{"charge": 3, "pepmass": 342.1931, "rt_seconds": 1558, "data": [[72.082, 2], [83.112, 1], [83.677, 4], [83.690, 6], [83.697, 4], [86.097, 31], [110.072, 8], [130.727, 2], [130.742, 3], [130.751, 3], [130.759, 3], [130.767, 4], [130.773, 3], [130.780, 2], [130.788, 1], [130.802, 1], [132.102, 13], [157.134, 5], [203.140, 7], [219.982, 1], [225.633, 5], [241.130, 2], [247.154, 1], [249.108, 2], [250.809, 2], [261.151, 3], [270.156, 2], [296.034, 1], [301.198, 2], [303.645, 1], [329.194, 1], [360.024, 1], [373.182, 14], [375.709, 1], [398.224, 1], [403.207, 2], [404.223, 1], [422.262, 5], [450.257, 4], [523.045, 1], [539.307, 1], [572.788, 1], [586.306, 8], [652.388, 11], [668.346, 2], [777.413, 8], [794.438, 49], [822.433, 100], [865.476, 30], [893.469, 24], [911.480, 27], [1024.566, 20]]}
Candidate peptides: {"TRDGRVHAL": 0.99}
Chemical formula: C42H73N17O13
Precursor error: +0.1 ppm
Species: Homo sapiens
Order not shown by the fragments: T1-D3, G4-R5, V6-H7
Annotated peaks: 72.082 (V immonium) | 86.097 (L/I immonium) | 110.072 (H immonium) | 132.102 (y1) | 203.140 (y2) | 241.130 (b2-NH3) | 373.182 (b3) | 403.207 (b7-NH3^2+) | 450.257 (int(GRVH)) | 586.306 (b5) | 652.388 (y6) | 668.346 (b6-NH3) | 794.438 (a7) | 822.433 (b7) | 865.476 (a8) | 893.469 (b8) | 1024.566 (parent)

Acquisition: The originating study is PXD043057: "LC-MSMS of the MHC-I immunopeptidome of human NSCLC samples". The sample was taken from Homo sapiens. Sample conditions: material: lung tumor tissue; clinical group: non-small cell lung carcinoma; extract: MHC class I immunoprecipitation (W6/32), eluted peptides. Prep note: protease digestion skipped. Data were collected on orbitrap.